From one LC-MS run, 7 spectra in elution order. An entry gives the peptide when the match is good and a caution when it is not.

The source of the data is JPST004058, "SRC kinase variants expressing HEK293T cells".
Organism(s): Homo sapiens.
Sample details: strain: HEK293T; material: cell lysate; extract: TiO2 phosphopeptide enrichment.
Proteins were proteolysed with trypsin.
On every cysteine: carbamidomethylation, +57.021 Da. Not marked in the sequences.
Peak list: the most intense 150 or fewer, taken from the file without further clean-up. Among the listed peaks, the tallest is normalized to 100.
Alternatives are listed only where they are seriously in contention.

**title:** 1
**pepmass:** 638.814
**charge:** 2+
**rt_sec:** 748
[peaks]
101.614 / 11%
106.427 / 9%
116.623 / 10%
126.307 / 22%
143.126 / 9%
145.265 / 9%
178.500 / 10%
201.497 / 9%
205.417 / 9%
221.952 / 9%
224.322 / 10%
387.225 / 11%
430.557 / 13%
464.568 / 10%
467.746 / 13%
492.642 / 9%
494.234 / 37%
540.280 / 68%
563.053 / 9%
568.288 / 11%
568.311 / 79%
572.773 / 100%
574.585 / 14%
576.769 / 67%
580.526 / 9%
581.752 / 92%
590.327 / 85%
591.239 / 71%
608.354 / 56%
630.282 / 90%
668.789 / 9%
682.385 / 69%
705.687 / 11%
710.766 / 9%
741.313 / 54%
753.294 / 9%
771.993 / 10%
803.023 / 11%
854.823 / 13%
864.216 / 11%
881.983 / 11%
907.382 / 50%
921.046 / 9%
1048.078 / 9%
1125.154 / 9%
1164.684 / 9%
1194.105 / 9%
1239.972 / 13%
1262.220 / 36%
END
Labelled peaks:
y5	590.327
b4	630.282
Matches:
#1 [Acetyl]-MYRHGISSQR (unlikely, 35%)

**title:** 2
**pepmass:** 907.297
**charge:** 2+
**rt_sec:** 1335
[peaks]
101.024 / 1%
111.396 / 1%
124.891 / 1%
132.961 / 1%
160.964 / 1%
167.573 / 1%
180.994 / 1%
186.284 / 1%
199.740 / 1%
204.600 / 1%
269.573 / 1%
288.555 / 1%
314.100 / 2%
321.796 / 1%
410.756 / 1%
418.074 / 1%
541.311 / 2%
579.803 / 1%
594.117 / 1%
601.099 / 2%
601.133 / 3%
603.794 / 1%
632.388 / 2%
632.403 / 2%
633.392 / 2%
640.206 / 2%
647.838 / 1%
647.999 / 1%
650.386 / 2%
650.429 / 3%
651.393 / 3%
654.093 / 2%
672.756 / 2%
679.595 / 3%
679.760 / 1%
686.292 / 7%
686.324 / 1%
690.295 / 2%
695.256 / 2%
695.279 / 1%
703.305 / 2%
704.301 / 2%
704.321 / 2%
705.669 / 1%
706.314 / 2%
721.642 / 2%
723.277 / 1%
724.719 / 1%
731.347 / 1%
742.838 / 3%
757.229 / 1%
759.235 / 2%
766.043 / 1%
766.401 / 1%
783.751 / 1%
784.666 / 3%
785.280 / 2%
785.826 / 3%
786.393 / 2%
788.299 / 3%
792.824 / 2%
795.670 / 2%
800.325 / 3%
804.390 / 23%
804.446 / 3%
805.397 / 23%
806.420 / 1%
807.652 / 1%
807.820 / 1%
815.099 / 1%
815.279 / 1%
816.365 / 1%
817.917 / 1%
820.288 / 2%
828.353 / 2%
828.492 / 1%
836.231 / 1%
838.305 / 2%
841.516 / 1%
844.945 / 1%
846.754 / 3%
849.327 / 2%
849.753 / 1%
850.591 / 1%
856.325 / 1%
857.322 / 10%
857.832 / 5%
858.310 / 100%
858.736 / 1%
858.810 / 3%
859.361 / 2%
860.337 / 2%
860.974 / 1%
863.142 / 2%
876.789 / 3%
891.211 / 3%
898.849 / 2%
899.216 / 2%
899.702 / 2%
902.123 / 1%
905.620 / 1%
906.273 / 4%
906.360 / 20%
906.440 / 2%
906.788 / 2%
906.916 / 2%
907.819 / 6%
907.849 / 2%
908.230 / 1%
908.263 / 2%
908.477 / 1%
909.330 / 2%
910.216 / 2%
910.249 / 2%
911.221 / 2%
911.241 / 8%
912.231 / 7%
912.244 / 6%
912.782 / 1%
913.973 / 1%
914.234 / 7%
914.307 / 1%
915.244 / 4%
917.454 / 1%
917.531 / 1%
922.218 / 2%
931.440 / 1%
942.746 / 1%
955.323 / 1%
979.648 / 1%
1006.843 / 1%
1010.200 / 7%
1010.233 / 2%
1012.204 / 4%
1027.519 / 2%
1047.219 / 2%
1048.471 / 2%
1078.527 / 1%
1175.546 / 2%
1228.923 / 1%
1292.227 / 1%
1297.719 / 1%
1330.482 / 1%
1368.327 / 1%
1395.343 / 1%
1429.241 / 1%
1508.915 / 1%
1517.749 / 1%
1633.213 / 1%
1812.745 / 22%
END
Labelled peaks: none made
Matches: no confident match

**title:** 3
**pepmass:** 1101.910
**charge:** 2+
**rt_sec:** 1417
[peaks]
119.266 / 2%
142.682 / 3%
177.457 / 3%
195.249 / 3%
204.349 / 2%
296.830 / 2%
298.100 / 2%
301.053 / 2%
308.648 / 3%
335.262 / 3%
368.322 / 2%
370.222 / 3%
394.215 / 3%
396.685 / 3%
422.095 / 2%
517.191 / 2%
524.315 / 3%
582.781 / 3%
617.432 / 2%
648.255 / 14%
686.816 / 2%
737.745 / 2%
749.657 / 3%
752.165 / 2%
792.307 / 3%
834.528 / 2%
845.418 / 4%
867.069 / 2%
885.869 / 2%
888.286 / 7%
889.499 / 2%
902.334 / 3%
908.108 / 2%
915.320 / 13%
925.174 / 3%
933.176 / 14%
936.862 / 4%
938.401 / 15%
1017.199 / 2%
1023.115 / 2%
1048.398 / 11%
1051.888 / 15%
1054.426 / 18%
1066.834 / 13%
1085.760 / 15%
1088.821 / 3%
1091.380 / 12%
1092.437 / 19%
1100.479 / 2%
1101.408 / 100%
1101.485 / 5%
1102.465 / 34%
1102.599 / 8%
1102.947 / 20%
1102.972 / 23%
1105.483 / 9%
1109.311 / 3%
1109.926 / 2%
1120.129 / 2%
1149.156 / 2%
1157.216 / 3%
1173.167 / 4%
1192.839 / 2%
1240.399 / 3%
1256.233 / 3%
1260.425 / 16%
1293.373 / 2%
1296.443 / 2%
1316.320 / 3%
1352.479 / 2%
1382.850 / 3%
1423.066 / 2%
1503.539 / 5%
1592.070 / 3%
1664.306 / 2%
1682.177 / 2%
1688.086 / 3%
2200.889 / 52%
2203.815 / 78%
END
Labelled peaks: none made
Matches: none found

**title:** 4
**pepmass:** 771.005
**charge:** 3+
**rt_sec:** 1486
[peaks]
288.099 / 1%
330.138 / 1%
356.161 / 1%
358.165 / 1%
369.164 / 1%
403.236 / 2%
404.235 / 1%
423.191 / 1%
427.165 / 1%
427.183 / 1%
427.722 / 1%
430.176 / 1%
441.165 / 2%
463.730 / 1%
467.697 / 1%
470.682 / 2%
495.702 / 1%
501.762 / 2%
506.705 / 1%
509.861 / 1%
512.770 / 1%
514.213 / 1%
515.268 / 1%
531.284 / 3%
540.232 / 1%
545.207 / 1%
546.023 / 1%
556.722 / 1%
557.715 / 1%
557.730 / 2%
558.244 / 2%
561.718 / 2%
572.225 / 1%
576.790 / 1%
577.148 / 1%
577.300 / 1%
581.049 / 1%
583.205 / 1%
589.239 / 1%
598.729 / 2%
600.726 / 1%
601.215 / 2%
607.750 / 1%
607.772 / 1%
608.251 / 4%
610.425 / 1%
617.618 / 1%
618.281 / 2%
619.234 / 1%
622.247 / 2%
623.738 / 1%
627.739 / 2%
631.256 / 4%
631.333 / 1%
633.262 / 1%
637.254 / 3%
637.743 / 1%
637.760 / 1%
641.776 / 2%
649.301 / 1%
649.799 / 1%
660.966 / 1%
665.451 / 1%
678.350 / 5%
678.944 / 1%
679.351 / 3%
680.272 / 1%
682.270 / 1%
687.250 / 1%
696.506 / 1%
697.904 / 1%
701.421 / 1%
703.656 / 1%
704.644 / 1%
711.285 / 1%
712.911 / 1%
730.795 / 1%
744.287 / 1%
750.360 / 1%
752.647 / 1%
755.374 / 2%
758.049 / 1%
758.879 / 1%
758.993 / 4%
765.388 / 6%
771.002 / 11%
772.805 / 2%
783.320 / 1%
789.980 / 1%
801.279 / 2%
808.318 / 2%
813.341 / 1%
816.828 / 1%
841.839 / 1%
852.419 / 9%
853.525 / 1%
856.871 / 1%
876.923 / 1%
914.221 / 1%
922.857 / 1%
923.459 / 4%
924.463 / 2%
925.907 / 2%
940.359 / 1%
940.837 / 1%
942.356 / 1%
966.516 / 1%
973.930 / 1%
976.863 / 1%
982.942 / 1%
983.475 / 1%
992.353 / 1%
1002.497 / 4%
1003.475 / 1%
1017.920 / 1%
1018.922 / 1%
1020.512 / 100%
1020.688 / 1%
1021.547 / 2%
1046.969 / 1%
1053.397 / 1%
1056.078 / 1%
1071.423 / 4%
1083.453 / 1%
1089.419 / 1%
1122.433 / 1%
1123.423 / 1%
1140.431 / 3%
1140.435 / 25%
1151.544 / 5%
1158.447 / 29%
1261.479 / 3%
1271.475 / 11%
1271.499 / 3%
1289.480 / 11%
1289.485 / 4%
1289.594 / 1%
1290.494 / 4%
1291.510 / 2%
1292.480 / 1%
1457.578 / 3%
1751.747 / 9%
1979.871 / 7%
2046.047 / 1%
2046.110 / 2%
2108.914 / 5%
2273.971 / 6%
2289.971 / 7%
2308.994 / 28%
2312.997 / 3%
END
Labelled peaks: none made
Matches: not identified

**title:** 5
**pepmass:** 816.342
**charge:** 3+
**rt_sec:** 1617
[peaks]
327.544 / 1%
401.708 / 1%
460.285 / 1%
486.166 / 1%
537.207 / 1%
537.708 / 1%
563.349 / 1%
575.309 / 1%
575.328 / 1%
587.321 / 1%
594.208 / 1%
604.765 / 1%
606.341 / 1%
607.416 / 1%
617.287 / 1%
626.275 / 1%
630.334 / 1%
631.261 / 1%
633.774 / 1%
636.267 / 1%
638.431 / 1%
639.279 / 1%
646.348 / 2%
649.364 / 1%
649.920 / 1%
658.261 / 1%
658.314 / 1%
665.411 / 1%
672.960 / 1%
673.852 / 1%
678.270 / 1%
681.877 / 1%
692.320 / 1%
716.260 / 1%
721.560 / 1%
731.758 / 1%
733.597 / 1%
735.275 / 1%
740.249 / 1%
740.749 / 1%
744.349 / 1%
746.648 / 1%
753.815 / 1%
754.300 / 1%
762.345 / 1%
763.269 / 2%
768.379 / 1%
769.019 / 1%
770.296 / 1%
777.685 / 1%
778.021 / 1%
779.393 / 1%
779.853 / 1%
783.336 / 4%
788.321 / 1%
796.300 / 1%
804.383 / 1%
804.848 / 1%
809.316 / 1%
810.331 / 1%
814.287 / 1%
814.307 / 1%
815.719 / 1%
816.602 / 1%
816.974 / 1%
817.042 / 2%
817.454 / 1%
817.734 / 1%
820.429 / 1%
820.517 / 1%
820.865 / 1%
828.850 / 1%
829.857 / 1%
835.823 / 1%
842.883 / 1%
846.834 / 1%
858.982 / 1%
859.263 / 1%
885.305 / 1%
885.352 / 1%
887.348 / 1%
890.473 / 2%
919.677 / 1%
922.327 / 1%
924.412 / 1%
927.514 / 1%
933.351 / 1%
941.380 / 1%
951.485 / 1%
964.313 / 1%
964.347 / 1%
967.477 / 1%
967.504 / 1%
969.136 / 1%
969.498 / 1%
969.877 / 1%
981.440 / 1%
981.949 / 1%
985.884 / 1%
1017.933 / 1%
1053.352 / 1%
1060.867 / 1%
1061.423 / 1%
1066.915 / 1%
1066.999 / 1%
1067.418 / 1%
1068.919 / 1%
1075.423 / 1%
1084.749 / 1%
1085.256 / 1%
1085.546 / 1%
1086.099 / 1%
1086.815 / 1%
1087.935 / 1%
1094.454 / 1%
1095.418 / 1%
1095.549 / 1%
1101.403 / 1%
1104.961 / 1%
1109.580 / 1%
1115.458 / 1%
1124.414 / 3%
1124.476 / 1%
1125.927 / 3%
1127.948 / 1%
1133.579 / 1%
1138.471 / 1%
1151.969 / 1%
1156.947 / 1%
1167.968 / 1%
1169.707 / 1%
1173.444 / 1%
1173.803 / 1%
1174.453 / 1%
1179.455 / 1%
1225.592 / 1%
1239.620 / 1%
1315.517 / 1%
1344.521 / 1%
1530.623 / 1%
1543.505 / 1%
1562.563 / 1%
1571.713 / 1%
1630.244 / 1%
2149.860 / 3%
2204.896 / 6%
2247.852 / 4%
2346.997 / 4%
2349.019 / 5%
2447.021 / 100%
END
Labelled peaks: none made
Matches: unidentified

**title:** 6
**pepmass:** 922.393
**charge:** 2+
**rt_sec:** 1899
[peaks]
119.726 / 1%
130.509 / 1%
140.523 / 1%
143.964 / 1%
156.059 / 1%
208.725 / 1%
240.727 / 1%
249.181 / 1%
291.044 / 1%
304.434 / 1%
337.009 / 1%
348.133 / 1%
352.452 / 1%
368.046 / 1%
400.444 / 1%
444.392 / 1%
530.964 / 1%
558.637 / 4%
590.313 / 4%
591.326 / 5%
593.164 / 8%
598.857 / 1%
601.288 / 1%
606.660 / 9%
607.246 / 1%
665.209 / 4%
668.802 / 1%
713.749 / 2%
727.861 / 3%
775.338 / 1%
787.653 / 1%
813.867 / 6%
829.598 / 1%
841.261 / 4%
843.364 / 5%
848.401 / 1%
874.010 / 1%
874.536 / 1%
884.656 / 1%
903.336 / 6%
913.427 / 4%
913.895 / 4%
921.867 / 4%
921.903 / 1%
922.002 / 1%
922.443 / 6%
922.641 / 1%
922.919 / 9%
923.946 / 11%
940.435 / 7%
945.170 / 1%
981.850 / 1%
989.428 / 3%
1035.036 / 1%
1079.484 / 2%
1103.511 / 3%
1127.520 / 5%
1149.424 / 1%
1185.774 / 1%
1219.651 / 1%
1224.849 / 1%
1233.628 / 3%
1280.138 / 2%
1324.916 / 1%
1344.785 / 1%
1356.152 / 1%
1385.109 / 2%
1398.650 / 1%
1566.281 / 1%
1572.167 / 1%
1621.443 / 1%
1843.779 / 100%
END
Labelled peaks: none made
Matches: unassigned

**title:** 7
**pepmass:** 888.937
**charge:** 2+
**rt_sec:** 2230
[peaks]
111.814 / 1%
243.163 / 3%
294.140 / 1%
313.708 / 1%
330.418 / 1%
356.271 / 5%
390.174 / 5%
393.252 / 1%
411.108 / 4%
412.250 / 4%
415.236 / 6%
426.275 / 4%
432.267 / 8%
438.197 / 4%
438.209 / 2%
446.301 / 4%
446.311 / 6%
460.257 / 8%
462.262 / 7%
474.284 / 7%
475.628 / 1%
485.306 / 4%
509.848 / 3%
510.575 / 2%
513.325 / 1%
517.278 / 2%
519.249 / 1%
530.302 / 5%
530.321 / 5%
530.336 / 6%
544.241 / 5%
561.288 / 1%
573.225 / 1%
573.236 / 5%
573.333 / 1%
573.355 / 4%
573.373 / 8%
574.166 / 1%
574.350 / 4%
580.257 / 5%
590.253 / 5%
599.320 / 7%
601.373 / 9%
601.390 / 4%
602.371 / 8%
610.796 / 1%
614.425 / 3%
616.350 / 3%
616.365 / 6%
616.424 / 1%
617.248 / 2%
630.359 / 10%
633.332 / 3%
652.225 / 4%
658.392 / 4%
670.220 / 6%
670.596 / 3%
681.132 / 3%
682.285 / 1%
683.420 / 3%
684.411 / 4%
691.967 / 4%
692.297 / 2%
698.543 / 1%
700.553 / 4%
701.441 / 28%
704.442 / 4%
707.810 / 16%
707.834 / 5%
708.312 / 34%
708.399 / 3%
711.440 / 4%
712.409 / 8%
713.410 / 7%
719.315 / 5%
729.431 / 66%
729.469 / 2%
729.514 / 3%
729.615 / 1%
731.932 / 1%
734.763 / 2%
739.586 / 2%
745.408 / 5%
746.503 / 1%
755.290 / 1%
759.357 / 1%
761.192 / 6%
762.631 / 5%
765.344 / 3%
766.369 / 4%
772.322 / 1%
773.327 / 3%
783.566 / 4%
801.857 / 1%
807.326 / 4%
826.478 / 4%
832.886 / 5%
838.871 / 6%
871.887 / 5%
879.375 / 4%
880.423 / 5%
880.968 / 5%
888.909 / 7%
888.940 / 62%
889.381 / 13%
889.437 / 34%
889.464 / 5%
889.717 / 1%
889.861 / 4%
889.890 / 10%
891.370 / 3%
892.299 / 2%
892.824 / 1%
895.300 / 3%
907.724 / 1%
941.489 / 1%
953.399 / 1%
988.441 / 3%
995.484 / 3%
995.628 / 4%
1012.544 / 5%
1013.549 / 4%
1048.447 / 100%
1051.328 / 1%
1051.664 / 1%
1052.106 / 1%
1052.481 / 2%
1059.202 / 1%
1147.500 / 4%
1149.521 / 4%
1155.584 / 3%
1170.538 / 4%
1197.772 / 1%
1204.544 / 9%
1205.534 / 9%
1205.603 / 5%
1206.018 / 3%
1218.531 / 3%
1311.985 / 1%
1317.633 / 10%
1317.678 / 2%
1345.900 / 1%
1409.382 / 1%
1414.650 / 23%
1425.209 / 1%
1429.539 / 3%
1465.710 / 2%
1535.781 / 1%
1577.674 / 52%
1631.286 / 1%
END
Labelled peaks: none made
Matches: none found